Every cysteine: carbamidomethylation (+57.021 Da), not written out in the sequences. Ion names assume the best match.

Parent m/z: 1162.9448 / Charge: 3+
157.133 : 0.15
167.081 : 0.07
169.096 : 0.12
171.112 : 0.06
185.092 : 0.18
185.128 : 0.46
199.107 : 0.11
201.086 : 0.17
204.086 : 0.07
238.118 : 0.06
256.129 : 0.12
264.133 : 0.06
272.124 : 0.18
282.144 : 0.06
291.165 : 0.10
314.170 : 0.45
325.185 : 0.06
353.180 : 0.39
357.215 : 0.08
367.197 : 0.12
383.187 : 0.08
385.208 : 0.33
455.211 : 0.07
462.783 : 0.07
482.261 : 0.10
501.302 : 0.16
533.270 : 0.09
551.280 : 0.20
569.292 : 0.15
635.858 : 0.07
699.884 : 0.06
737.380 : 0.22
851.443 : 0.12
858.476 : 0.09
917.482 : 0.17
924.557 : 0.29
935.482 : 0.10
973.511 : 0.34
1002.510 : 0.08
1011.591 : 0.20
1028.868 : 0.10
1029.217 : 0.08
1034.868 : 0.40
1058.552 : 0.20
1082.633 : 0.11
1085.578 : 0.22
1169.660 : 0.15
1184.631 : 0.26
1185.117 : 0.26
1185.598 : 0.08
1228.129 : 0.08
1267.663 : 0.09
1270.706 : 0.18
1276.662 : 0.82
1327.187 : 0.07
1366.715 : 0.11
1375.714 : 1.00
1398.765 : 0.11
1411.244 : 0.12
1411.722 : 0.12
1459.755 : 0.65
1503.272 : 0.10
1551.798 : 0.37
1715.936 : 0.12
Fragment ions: 291.165 (y3 +SGK) | 501.302 (y5 +PL) | 924.557 (y9) | 462.783 (y9++) | 1011.591 (y10 +S) | 1082.633 (y11 +A) | 1169.660 (y12 +S) | 1270.706 (y13 +T) | 635.858 (y13++) | 1398.765 (y14 +Q) | 699.884 (y14++) | 1715.936 (y17 +FGL) | 858.476 (y17++) | 1085.578 (y21++) | 1184.631 (y23++ +PT) | 1228.129 (y24++ +S) | 1276.662 (y25++ +P) | 1327.187 (y26++ +T) | 1375.714 (y27++ +P) | 1411.244 (y28++ +A) | 1459.755 (y29++ +P) | 1503.272 (y30++ +S) | 1551.798 (y31++ +P) | 1058.552 (y32+++ +A) | 185.128 (b2 +LA) | 314.170 (b3 +E) | 385.208 (b4 +A) | 482.261 (b5 +P) | 569.292 (b6 +S) | 737.380 (b8 +PA) | 935.482 (b10 +PT) | 1267.663 (y25-H2O++) | 1366.715 (y27-H2O++) | 367.197 (b4-H2O) | 551.280 (b6-H2O) | 917.482 (b10-H2O) | 157.133 (a2) | 357.215 (a4) | 167.081 (int(PS-H2O)) | 169.096 (int(AP)) | 171.112 (int(GL)) | 185.092 (int(PS)) | 199.107 (int(PT)) | 201.086 (int(AE)) | 238.118 (int(APS-H2O)) | 256.129 (int(APS)) | 264.133 (int(PSP-H2O)) | 272.124 (int(AEA)) | 282.144 (int(PSP)) | 353.180 (int(APSP)) | 383.187 (int(PTPS)) | 455.211 (int(PLED)) | 1185.117 (y23++ isotope) | 1411.722 (y28++ isotope)
Possible identities:
* LAEAPSPAPTPSPTPLEDFGLQTSASPGRLPLSGK (99%)
PTMs: none | Molecular formula: C155H248N40O51 | Calculated mass: 3485.8042 Da | Precursor mass error: +2.4 ppm | Intensity explained: 88% | Bond coverage: 21 of 34 | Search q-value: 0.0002 | Observed mass: 3485.813 Da | Order not shown by the fragments: L1-A2, P13-T14, P15-D18, F19-L21, P27-L30, P31-L32, S33-K35

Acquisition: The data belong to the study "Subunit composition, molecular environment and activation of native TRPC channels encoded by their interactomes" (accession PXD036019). Species listed for the study: Mus musculus and Rattus norvegicus. Experimental condition: material: brain plasma membrane-enriched fraction; genotype: TRPC1 knockout; treatment: affinity purification with anti-TRPC1 antibodies (1A+1B); extract: solubilised in ComplexioLyte CL-91. Digestion protease: trypsin.